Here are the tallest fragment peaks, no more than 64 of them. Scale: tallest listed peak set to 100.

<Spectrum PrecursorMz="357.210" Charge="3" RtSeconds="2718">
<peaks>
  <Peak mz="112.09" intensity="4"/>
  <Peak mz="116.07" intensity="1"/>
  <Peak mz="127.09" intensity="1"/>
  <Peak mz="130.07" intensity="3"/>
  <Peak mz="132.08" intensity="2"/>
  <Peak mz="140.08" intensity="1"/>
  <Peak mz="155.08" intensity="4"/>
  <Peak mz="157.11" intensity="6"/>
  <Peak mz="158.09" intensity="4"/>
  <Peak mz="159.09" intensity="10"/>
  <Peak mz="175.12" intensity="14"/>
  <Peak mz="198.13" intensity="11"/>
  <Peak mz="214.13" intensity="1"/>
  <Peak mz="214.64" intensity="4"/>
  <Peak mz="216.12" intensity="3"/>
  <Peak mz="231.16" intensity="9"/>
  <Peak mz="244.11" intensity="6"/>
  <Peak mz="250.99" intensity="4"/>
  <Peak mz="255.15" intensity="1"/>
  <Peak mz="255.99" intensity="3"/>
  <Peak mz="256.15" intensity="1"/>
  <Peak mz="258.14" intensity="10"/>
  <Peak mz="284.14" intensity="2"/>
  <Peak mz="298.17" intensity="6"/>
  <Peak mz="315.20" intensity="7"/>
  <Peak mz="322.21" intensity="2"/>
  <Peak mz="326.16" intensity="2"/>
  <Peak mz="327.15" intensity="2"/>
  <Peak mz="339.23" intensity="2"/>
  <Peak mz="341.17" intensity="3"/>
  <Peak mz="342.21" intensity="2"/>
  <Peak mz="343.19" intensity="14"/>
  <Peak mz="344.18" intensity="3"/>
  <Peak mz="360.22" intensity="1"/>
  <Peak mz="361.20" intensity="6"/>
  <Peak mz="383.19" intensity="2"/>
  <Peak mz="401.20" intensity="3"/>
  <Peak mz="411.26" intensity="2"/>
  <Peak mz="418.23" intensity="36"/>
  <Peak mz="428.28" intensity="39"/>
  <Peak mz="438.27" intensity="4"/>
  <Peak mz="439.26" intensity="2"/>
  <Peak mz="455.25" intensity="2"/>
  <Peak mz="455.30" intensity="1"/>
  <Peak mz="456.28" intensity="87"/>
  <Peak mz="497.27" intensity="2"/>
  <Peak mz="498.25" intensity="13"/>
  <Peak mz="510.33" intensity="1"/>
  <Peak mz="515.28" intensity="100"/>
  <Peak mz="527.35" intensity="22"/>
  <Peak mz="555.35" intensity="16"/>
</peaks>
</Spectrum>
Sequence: RWLVPGWR
Certainty: 99%
Also possible: none
Formula: C52H76N16O9 | Explained intensity: 86% | Bonds covered: 6 of 7 | Taxon: Homo sapiens | Precursor neutral mass: 1068.608 Da | Stretches of unproven order: R1-W2
What each peak is: y4 (515.28); b3 (456.28); a3 (428.28); y3 (418.23); a4 (527.35); b4 (555.35); b2 (343.19); y1 (175.12); y4-NH3 (498.25); y4²⁺ (258.14); immonium W (159.09); a2 (315.20); y2 (361.20); y1-H2O (157.11); internal GW (244.11); y1-NH3 (158.09); b3-H2O (438.27); immonium R-NH3 (112.09); internal PG (155.08); y3-NH3 (401.20); internal PGW (341.17); internal GW-CO (216.12); y2-NH3 (344.18); b2-NH3 (326.16); y4-H2O (497.27); internal PG-CO (127.09)

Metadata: organism=Homo sapiens. The protease here was trypsin. The experiment used HCD for fragmentation.